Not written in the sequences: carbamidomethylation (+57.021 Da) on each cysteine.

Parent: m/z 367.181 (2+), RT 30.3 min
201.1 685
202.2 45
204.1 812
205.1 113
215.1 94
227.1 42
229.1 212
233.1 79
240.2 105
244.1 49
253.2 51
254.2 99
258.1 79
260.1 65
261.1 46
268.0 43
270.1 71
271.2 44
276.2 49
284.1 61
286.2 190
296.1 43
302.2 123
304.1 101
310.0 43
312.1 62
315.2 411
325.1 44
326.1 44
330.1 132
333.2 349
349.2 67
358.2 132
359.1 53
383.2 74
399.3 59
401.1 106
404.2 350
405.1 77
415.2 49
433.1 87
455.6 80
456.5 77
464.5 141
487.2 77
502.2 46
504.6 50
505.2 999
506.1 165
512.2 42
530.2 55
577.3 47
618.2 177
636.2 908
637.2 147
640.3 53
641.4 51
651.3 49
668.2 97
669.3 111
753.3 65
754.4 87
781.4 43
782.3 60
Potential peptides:
* PMTAEGK (confident, 99%)
PTMs: none; Formula: C30H52N8O11S; Matched intensity: 62%; Cleavages seen: 5 of 6; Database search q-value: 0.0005; Source protein: Transcription elongation factor GreA (greA, P80240); Location: 8-14; Protein's organism: Bacillus subtilis; Cleavage: one end was not made by the enzyme
Explained peaks:
y2+: 204.1
y3+: 333.2
y4+: 404.2
y5+: 505.2
y5++: 253.2
y6+: 636.2
b2+: 229.1
b3+: 330.1
b4+: 401.1
b5+: 530.2
y5-H2O+: 487.2
b3-H2O+: 312.1
b4-H2O+: 383.2
b5-H2O+: 512.2
a2+: 201.1
a3+: 302.2
a5+: 502.2
precursor-H2O++: 358.2
y4+ isotope: 405.1
y5+ isotope: 506.1
y6+ isotope: 637.2

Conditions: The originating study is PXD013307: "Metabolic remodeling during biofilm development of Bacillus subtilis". The specimen is from Bacillus subtilis subsp. subtilis NCIB 3610 = ATCC 6051 = DSM 10. Sample details: strain: NCIB 3610; material: pellicle biofilm cells; time: 32 h. Protease for the digest: trypsin. Ion dissociation was performed by HCD. Low-resolution MS/MS; allow 0.5 m/z on fragment masses.